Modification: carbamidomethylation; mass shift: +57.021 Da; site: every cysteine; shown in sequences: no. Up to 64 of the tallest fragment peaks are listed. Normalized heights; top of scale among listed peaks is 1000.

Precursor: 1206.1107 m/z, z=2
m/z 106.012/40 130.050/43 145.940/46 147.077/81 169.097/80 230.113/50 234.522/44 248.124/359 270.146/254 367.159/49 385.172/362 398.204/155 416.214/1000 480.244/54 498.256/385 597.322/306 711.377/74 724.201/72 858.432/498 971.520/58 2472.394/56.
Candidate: [Delta:H(2)C(2)]-AGTELVNFLSYFVELGTQPATQ (confidence 0.40)
Neutral mass: 2410.207 Da
Matched peaks: 130.050 [y1-NH3], 147.077 [y1], 169.097 [int(PA)], 230.113 [y2-H2O], 248.124 [y2], 270.146 [int(PAT)], 367.159 [b4-H2O], 385.172 [b4], 398.204 [y4-H2O], 416.214 [y4], 480.244 [b5-H2O], 498.256 [b5], 597.322 [b6], 858.432 [b8], 971.520 [b9]

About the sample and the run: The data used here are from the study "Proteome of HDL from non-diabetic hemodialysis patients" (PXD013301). The sample material stems from Homo sapiens. The sample: material: HDL from plasma; clinical group: hemodialysis, non-diabetic. Protein cleavage by trypsin. The data come from Q Exactive.